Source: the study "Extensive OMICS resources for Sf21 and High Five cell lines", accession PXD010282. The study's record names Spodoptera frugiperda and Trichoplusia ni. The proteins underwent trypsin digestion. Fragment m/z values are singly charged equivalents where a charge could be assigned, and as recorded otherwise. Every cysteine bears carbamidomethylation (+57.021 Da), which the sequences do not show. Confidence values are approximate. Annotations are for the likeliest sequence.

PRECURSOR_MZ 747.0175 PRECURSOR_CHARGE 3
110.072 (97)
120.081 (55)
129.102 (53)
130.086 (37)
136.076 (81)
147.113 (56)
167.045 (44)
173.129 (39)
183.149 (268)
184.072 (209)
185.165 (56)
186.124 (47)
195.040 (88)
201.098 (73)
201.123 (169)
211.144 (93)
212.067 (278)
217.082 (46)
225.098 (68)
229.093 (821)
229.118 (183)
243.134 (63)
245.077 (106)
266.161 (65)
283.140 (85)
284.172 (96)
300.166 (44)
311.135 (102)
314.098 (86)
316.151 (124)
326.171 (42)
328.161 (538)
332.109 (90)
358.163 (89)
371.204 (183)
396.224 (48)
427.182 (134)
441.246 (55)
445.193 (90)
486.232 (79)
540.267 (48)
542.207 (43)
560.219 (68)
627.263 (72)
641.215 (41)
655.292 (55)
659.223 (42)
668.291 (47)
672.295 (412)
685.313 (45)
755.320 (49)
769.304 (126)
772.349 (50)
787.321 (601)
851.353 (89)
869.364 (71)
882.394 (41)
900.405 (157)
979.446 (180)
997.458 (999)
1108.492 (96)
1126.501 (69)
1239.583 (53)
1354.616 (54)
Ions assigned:
| m/z | ion |
|---|---|
| 147.113 | y1 |
| 284.172 | y2 |
| 371.204 | y3 |
| 486.232 | y4 |
| 672.295 | y6 |
| 787.321 | y7 |
| 900.405 | y8 |
| 997.458 | y9 |
| 1126.501 | y10 |
| 1239.583 | y11 |
| 1354.616 | y12 |
| 229.093 | b2 |
| 328.161 | b3 |
| 441.246 | b4 |
| 685.313 | b6 |
| 772.349 | b7 |
| 129.102 | y1-18 |
| 130.086 | y1-17 |
| 266.161 | y2-18 |
| 769.304 | y7-18 |
| 882.394 | y8-18 |
| 979.446 | y9-18 |
| 1108.492 | y10-18 |
| 212.067 | b2-17 |
| 311.135 | b3-17 |
| 668.291 | b6-17 |
| 755.320 | b7-17 |
| 201.098 | a2 |
| 300.166 | a3 |
| 173.129 | internal SL-28 |
| 183.149 | internal PL-28 |
| 201.123 | internal SL |
| 211.144 | internal PL |
| 217.082 | internal ES |
| 225.098 | internal SH |
| 229.118 | internal LD |
| 243.134 | internal LE |
| 245.077 | internal DE |
| 314.098 | internal DES-18 |
| 316.151 | internal SLD |
| 326.171 | internal PLN(+0.98) |
| 332.109 | internal DES |
| 358.163 | internal LDE |
| 445.193 | internal LDES |
| 627.263 | internal PLN(+0.98)GED |
| 110.072 | imm. H |
Candidate sequences: {"NNVLDESLDLEPLN(+0.98)GEDSHK": "confident, 99%"}
Mods: deamidation on N14 | Formula: C93H147N25O39 | Calculated mass: 2238.0288 Da | Error: +0.8 ppm | Intensity explained: 85% | Bonds covered: 16 of 19 | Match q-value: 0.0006